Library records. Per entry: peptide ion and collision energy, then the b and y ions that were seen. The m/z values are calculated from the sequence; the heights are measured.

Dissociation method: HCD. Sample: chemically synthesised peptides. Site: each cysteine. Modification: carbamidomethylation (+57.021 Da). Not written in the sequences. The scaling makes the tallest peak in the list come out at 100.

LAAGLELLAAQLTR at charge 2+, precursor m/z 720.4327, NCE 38
175.119	36	y1
185.128	100	b2
256.166	14	b3
276.167	11	y2
313.187	29	b4
389.251	9	y3
426.271	8	b5
517.309	17	y4
555.314	16	b6
588.346	42	y5
659.383	87	y6
668.398	6	b7
772.468	83	y7
885.552	73	y8
1014.594	86	y9
1127.678	15	y10
1184.700	34	y11
1255.737	22	y12

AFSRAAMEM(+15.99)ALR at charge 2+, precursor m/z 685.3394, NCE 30
175.119	95	y1
219.113	23	b2
288.203	87	y2
462.246	13	b4
506.276	10	y4
604.320	12	b6
635.318	11	y5
735.361	12	b7
766.359	9	y6
837.396	23	y7
864.403	73	b8
908.433	48	y8
1082.476	100	b10
1195.560	15	b11

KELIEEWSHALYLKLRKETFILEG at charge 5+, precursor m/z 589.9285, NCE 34
205.082	76	y2
258.145	71	b2
318.166	13	y3
371.229	100	b3
464.742	10	b7(2+)
484.313	69	b4
576.788	61	b9(2+)
612.306	84	b10(2+)
613.356	50	b5
667.396	25	y11(2+)
668.848	61	b11(2+)
673.386	14	y17(3+)
713.409	18	b17(3+)
742.398	59	b6
750.380	46	b12(2+)
806.922	18	b13(2+)
821.441	26	y20(3+)
839.128	88	b20(3+)
876.823	91	b21(3+)
1015.509	23	b8